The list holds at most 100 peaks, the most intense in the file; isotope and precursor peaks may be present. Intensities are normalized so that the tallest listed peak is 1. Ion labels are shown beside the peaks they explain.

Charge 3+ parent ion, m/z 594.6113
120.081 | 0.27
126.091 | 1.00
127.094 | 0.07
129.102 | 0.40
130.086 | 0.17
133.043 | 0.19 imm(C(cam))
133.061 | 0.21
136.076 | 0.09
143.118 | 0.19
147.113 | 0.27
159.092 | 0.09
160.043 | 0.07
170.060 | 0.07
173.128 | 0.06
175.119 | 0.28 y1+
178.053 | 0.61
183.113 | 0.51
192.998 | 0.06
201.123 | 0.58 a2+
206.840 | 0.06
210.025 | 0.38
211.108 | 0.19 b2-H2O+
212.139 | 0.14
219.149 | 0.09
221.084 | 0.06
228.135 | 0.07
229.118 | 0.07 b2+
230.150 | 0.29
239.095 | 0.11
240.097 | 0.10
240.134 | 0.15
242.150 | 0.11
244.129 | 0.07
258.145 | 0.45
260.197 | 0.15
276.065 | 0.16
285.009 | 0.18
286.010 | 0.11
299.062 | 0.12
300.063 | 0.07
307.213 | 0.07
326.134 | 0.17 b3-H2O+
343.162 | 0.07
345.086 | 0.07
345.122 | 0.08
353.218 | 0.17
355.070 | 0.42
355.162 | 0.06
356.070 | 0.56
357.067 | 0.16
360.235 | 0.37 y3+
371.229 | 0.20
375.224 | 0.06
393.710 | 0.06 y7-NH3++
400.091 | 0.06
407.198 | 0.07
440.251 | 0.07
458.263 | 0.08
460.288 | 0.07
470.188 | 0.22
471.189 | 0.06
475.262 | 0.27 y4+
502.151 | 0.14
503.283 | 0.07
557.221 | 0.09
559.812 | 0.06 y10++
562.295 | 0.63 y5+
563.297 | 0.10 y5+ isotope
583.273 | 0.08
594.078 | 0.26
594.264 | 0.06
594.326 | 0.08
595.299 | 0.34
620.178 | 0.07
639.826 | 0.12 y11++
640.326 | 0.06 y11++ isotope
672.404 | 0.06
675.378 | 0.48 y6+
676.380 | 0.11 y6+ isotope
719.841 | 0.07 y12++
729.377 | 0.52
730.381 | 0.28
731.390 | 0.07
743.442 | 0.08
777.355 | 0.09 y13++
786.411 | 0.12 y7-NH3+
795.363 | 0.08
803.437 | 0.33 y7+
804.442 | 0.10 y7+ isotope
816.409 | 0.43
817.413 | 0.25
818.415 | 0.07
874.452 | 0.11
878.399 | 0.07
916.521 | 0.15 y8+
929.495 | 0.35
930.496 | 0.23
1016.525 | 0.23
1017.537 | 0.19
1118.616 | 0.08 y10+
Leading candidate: EVDC[Carbamidomethyl]C[Carbamidomethyl]TTLQLSN[Deamidated]GKR
Probability: 0.99
PTMs: carbamidomethylation on C4, carbamidomethylation on C5 and deamidation on N12 | Monoisotopic mass: 1780.8084 Da | Precursor mass error: +2.1 ppm | Bond coverage: 11 of 14 | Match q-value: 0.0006 | From protein: NACHT, LRR and PYD domains-containing protein 11 (NLRP11, P59045) | Position in protein: 291-305 | Taxon: Homo sapiens | Residues the ladder does not order: E1-V2, G13-K14

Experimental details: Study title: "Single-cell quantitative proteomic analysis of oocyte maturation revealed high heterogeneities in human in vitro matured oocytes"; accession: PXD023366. Species: Homo sapiens. Sample details: material: oocyte (single cell); time: metaphase II; treatment: in vivo maturation. Digestion of the proteins employed trypsin. Which instrument and fragmentation? Q Exactive HF and HCD.